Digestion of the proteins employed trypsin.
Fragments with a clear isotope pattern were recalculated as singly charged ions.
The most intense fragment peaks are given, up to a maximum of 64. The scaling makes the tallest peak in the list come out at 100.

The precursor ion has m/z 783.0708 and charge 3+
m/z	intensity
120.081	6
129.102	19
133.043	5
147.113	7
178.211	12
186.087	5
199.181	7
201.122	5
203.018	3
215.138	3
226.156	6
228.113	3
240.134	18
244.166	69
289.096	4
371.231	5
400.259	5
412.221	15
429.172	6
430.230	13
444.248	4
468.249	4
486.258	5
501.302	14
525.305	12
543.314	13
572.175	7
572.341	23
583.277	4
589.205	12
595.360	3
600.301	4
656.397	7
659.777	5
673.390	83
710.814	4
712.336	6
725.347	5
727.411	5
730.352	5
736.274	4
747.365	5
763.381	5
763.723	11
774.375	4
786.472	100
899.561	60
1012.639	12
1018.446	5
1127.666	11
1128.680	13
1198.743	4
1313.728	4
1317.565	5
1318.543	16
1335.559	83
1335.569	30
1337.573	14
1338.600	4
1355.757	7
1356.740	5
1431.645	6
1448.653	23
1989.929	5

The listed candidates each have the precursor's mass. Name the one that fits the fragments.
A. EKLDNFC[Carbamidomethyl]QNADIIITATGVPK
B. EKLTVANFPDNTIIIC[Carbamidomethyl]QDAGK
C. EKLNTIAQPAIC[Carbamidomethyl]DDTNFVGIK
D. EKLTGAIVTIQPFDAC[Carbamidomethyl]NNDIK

A, that is, EKLDNFC[Carbamidomethyl]QNADIIITATGVPK. Matched b and y ions stand at 16 for A, 2 for B, 3 for C and 2 for D.

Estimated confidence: very strong
Annotated peaks:
m/z 120.08: immonium F
m/z 129.10: y1-H2O
m/z 133.04: immonium C(cam)
m/z 147.11: y1
m/z 186.09: internal NA
m/z 215.14: internal IT
m/z 226.16: y2-H2O
m/z 240.13: b2-H2O
m/z 244.17: y2
m/z 289.10: internal C[Carbamidomethyl]Q
m/z 371.23: b3
m/z 400.26: y4
m/z 429.17: internal QNAD
m/z 468.25: b4-H2O
m/z 486.26: b4
m/z 501.30: y5
m/z 572.34: y6
m/z 583.28: b5-NH3
m/z 600.30: b5
m/z 659.78: b11-NH3++
m/z 673.39: y7
m/z 730.35: b6-NH3
m/z 747.37: b6
m/z 786.47: y8
m/z 899.56: y9
m/z 1012.64: y10
m/z 1018.45: b8-NH3
m/z 1127.67: y11
m/z 1317.57: b11-H2O
m/z 1318.54: b11-NH3
m/z 1335.56: b11
m/z 1431.65: b12-NH3
m/z 1448.65: b12